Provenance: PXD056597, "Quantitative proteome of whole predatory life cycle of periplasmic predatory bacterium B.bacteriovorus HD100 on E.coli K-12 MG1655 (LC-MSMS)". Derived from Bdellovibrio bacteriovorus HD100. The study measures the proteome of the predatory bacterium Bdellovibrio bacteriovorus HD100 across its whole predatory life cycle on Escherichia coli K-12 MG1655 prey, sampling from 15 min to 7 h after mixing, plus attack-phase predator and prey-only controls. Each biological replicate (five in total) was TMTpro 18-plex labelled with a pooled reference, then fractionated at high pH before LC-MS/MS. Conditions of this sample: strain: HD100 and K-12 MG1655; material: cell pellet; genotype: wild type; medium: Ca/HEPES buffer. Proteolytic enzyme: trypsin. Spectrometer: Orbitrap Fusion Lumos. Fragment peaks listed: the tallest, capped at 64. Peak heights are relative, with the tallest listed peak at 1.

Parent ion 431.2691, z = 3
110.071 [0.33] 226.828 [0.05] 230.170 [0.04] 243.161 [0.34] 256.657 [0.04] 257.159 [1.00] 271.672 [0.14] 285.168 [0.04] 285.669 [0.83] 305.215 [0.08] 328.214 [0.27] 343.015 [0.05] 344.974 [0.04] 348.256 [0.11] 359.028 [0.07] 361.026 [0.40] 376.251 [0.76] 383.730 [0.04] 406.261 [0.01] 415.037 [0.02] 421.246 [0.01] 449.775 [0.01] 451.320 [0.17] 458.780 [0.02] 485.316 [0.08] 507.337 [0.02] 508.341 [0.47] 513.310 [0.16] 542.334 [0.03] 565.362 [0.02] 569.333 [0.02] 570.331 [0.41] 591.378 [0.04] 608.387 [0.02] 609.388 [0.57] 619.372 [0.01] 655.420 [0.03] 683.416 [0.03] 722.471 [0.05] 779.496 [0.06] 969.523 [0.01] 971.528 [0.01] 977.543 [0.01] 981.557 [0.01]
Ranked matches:
1) (tmtpro)-AHGITGK(tmtpro) (confidence 0.99)
Modified residues: a TMTpro tag on the N-terminus and a TMTpro tag on K7 | Precursor error: -3.9 ppm | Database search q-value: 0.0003 | Precursor neutral mass: 1290.785 Da | Order taken from the database: none
Peak annotations: H immonium at 110.071 | b2²⁺ at 257.159 | b3²⁺ at 285.669 | intact tag at 305.215 | a1 at 348.256 | b1 at 376.251 | b5-H2O²⁺ at 383.730 | b6²⁺ at 421.246 | y6-H2O²⁺ at 449.775 | y1 at 451.320 | y6²⁺ at 458.780 | a2 at 485.316 | y2 at 508.341 | b2 at 513.310 | a3 at 542.334 | b3 at 570.331 | y3-H2O at 591.378 | y3 at 609.388 | a4 at 655.420 | b4 at 683.416 | y4 at 722.471 | y5 at 779.496